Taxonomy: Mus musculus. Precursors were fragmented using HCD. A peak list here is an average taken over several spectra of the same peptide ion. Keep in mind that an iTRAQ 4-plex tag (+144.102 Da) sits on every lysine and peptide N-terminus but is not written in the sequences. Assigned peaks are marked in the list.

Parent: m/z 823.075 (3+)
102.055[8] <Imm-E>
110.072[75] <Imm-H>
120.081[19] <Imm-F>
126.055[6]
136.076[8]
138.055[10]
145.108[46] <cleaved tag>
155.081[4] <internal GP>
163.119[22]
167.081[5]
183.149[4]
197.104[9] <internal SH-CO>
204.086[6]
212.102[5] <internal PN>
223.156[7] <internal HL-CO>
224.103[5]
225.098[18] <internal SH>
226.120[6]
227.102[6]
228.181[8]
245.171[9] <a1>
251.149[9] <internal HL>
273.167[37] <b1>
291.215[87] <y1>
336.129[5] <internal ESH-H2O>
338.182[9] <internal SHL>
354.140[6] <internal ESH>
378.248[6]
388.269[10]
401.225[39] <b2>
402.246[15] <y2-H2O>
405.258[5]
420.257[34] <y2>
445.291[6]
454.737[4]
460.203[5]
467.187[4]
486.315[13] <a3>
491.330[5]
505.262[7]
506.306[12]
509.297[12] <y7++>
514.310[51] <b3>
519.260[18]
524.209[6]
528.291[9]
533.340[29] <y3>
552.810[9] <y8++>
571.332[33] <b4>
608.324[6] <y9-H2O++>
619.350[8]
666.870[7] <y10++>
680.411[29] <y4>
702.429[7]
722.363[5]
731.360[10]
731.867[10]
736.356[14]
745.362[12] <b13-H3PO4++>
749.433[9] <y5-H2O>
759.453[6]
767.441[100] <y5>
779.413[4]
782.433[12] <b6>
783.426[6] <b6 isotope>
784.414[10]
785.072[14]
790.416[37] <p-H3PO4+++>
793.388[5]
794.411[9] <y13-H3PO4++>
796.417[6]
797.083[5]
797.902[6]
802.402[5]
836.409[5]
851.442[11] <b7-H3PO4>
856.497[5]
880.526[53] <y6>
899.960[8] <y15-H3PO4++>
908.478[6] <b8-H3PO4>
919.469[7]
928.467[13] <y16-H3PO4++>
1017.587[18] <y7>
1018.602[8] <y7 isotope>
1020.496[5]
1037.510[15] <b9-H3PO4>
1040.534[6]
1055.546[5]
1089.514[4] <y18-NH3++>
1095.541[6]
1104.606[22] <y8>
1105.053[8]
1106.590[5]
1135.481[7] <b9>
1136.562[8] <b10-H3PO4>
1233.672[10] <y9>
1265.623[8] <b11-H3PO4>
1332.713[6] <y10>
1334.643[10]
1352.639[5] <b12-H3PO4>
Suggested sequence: QQLGPNS(+79.97)GEVESHLSFLEK (confidence 0.99)
Chemical formula: C99[13C]6H168N27[15N]2O37P
Protein: Apolipoprotein A-IV (Apoa4, P06728)
Location: 327-345